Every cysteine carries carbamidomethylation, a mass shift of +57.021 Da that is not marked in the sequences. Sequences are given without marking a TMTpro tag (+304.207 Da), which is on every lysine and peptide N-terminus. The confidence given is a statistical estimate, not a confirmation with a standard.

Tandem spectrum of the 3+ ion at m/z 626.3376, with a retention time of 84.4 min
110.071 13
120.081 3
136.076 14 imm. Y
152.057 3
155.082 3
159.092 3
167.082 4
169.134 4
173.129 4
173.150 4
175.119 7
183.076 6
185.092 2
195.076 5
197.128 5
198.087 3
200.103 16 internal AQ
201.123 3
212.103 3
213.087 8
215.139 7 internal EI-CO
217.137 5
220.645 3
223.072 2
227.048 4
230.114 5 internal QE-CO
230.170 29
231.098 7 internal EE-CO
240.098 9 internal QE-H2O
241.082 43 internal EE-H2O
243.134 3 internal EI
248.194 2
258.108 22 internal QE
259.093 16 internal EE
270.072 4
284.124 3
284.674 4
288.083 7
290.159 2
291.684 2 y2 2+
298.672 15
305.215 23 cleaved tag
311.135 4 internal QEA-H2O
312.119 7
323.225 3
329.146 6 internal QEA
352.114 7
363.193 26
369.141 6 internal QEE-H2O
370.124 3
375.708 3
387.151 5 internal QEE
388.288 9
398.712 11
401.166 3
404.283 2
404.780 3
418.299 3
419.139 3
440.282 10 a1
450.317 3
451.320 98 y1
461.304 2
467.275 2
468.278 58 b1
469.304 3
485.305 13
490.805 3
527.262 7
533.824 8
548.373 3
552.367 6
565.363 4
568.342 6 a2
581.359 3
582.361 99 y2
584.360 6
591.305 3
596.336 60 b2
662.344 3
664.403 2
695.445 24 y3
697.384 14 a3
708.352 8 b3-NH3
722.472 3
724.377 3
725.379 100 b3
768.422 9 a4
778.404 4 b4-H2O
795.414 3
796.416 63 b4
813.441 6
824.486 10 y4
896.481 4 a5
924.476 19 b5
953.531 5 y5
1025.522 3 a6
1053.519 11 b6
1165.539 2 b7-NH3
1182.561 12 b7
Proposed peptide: YQEAQEEIMK - almost certain, 99%
Mods: only the fixed ones
Chemical formula: C70[13C]14H135N15[15N]4O26S
Theoretical neutral mass: 1875.9897 Da
Share of listed intensity explained: 71%
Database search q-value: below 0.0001
Protein: Ankycorbin (RAI14, Q9P0K7)
Protein positions: 601-610
Measured neutral mass: 1875.991 Da
Residues whose order the peaks leave open: none

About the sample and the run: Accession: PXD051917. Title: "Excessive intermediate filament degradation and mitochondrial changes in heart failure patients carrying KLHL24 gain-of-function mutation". The sample was taken from Homo sapiens. The peptides come from proteins digested with trypsin. The fragmentation method was HCD, and the measurements were made on Orbitrap Exploris 480.